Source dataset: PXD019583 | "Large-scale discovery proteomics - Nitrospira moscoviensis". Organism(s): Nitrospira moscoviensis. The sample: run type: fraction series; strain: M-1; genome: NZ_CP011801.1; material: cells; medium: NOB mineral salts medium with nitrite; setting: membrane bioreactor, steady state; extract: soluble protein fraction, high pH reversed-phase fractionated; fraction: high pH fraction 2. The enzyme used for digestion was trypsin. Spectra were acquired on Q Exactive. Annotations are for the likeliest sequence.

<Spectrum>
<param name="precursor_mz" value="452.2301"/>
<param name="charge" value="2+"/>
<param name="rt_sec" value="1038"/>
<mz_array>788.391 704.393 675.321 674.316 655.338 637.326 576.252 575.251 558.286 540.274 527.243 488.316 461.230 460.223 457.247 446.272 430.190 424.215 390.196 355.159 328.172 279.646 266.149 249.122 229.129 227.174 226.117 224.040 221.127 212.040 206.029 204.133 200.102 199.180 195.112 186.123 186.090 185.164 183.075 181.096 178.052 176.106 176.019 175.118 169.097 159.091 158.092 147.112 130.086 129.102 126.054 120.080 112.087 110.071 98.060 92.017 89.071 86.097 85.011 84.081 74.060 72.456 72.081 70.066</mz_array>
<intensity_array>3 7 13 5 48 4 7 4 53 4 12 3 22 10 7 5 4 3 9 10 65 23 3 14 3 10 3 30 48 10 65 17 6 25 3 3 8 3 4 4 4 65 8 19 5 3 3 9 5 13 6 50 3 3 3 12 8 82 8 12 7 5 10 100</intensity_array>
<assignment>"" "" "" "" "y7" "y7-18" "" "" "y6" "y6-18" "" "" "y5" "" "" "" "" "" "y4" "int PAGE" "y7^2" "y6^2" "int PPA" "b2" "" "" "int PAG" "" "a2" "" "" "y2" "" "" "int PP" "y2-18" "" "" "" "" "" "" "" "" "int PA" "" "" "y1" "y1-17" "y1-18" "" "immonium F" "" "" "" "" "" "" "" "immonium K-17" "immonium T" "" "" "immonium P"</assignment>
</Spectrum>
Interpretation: FTPPAGEGK
Match probability: 0.99
Modifications: none | Calculated mass: 902.4498 Da | Error: -4.6 ppm | Explained intensity: 52% | Precursor neutral mass: 902.446 Da | Residues the ladder does not order: F1-T2, G6-E7